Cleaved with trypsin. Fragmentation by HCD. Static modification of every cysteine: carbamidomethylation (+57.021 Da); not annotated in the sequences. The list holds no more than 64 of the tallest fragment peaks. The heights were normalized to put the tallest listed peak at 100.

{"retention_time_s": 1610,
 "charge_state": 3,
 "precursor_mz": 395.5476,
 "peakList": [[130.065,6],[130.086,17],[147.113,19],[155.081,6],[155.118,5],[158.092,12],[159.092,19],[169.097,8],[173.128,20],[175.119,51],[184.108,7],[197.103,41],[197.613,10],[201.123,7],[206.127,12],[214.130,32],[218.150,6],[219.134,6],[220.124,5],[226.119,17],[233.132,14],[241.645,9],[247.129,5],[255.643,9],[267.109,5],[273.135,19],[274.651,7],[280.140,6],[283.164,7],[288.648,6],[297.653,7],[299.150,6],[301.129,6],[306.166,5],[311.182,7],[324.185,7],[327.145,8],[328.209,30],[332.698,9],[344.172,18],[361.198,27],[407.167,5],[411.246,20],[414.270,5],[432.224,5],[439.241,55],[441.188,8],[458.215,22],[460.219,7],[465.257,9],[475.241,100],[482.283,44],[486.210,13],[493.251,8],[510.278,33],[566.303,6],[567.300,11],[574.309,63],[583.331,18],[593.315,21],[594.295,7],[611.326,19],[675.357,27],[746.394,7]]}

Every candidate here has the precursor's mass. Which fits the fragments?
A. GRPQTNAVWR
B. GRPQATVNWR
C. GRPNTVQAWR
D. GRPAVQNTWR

GRPQATVNWR (B). Matched b and y ions: 7 for A, 14 for B, 4 for C and 5 for D.

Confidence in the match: 0.99
Fragment ions: 158.092 y1-17 | 159.092 imm. W | 173.128 internal TV-28 | 175.119 y1 | 197.103 b2-17 | 201.123 internal TV | 214.130 b2 | 220.124 b4^2 | 226.119 internal PQ | 247.129 b5-17^2 | 255.643 b5^2 | 273.135 internal NW-28 | 297.653 b6-17^2 | 301.129 internal NW | 306.166 b6^2 | 311.182 b3 | 344.172 y2-17 | 361.198 y2 | 411.246 a4 | 439.241 b4 | 458.215 y3-17 | 475.241 y3 | 482.283 a5 | 493.251 b5-17 | 510.278 b5 | 574.309 y4 | 583.331 a6 | 593.315 b6-18 | 594.295 b6-17 | 611.326 b6 | 675.357 y5 | 746.394 y6